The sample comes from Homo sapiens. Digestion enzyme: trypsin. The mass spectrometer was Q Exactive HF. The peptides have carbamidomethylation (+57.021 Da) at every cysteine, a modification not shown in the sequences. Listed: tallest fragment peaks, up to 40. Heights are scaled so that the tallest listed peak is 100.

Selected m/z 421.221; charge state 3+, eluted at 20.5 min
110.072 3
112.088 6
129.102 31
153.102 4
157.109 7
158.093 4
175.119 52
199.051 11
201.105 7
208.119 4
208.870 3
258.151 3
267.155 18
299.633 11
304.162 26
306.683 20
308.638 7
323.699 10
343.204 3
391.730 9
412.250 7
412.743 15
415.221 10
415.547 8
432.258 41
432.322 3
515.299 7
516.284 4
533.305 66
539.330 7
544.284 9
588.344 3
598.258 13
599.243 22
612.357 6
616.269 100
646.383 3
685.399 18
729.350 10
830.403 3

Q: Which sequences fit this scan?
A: QRESDITKER - 99%

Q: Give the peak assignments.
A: {"112.088": "R-NH3 immonium", "157.109": "y1-H2O", "158.093": "y1-NH3", "175.119": "y1", "208.119": "y3-NH3^2+", "258.151": "y4-H2O^2+", "267.155": "y4^2+", "299.633": "b5-H2O^2+", "304.162": "y2", "308.638": "b5^2+", "323.699": "y5^2+", "415.221": "precursor-H2O^3+", "415.547": "precursor-NH3^3+", "432.258": "y3", "515.299": "y4-H2O", "516.284": "y4-NH3", "533.305": "y4", "598.258": "b5-H2O", "599.243": "b5-NH3", "616.269": "b5", "646.383": "y5", "729.350": "b6", "830.403": "b7"}